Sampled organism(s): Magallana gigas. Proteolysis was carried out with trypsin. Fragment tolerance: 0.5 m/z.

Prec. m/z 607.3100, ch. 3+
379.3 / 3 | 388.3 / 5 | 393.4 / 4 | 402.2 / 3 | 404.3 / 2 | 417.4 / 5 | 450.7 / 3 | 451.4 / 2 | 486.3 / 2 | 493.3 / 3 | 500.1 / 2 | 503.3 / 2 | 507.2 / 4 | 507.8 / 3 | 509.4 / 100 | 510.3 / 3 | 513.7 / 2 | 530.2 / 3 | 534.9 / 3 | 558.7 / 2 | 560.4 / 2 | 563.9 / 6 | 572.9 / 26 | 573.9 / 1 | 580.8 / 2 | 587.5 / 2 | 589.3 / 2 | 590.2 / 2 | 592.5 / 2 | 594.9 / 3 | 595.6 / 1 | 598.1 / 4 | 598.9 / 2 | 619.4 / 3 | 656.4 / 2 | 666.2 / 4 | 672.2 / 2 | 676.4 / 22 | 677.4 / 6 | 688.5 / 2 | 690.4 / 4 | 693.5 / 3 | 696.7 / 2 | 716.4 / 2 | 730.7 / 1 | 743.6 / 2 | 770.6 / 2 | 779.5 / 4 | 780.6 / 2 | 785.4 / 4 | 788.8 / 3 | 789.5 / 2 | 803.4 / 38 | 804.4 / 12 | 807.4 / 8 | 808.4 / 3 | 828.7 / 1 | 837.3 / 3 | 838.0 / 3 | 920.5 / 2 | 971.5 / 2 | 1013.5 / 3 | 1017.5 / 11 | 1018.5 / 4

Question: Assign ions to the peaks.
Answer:
619.4,y5
676.4,y6
807.4,y7
1017.5,y9
509.4,y9(2+)
690.4,b6
803.4,b7
450.7,b8(2+)
1013.5,b9
572.9,b10(2+)
785.4,b7-H2O
677.4,y6 isotope
804.4,b7 isotope
808.4,y7 isotope
1018.5,y9 isotope

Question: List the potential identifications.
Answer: DKFPDSIPLMGEETLK (99%)